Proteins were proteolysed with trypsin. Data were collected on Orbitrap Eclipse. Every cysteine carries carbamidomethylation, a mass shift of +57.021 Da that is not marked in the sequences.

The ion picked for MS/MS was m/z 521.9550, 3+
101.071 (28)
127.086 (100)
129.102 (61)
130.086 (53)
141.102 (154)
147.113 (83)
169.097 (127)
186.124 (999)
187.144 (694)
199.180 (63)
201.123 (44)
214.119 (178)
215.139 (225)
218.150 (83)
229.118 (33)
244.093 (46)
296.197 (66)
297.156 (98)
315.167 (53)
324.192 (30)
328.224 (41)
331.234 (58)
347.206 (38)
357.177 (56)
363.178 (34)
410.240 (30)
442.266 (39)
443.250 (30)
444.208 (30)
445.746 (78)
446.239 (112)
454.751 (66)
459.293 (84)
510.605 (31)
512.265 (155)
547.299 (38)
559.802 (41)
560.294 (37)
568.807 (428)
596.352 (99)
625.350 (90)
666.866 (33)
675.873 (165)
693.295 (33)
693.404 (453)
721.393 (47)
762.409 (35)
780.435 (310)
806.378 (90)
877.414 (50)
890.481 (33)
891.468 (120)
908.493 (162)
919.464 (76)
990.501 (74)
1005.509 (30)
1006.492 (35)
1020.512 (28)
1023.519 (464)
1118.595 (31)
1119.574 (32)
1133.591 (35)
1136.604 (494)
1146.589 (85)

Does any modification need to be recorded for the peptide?
No, nothing to report.

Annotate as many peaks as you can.
y1 +K 147.113 | y2 +A 218.150 | y3 +L 331.234 | y4 +Q 459.293 | y5 +H 596.352 | y6 +P 693.404 | y6^2 347.206 | y7 +S 780.435 | y8 +Q 908.493 | y8^2 454.751 | y9 +D 1023.519 | y9^2 512.265 | y10 +L 1136.604 | y10^2 568.807 | y11^2 +I 625.350 | y12^2 +T 675.873 | b2 +NV 214.119 | b3 +T 315.167 | y1-H2O 129.102 | y1-NH3 130.086 | y2-NH3 201.123 | y4-NH3 442.266 | y8-H2O 890.481 | y8-NH3 891.468 | y8-H2O^2 445.746 | y8-NH3^2 446.239 | y9-H2O 1005.509 | y9-NH3 1006.492 | y10-H2O 1118.595 | y10-NH3 1119.574 | y10-H2O^2 559.802 | y10-NH3^2 560.294 | y12-H2O^2 666.866 | b3-H2O 297.156 | b4-H2O 410.240 | a2 186.124 | internal TI-CO 187.144 | internal TI 215.139 | internal LD 229.118 | internal DQ 244.093 | internal TIL 328.224 | internal LDQ 357.177 | internal PHQ 363.178 | internal TILD 443.250 | internal LDQS 444.208 | internal PHQLA 547.299 | imm Q 101.071

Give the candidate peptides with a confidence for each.
NVTILDQSPHQLAK
Probability: 0.99

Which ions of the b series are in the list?
b2 and b3.

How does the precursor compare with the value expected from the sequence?
A theoretical m/z of 521.9545 puts the error at +1.0 ppm.

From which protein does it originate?
MPBQ/MBSQ family SAM-binding methyltransferase profile domain-containing protein (KIW84_061622, A0A9D4W4Q2, Pisum sativum), residues 146 to 159 (not unique: other genes encoding it, 1).